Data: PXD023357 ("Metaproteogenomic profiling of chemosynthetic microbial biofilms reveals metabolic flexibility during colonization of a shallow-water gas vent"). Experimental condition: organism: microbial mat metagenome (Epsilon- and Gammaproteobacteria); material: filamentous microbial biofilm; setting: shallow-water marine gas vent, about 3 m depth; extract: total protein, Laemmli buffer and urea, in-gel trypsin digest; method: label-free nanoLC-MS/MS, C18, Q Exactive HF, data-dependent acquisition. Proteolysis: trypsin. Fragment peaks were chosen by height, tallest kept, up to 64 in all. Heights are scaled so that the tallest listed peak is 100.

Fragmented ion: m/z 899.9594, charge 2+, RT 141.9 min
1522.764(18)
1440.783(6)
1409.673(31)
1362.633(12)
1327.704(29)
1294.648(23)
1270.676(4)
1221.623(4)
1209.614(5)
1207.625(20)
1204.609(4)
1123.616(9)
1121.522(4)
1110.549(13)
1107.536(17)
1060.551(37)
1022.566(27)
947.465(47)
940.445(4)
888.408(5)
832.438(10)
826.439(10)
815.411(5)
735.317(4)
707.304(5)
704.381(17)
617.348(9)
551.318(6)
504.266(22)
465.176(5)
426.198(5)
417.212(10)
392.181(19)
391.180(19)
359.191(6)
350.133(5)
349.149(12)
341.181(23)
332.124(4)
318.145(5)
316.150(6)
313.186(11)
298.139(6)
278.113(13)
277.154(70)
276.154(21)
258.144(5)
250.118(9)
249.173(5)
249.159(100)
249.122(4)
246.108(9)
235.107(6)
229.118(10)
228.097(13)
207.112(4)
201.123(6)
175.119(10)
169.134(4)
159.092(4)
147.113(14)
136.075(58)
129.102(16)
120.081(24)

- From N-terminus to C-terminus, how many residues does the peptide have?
  It has 15 residues.

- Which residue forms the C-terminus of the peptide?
  K, that is, lysine.

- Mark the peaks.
  147.11: y1, 276.15: y2, 391.18: y3, 504.27: y4, 617.35: y5, 704.38: y6, 832.44: y7, 947.47: y8, 1060.55: y9, 1207.63: y10, 1294.65: y11, 1409.67: y12, 1522.76: y13, 277.15: b2, 129.10: y1-H2O, 258.14: y2-H2O, 815.41: y7-NH3, 249.16: a2, 201.12: int. SI, 207.11: int. SF-CO, 229.12: int. LD, 235.11: int. SF, 298.14: int. LDS-H2O, 316.15: int. LDS, 332.12: int. DSF-H2O, 350.13: int. DSF, 392.18: int. YLD, 120.08: F immonium, 136.08: Y immonium

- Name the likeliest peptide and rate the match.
  LYLDSFIDQSIIDEK
ID confidence: 0.99

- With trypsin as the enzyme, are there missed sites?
  No site was missed.

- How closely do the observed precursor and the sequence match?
  Compared with the calculated m/z (899.9591), the error amounts to +0.3 ppm.

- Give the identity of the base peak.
  The identity of the m/z 249.159 peak is a2: the first 2 residues (LY), charge 1+, minus CO.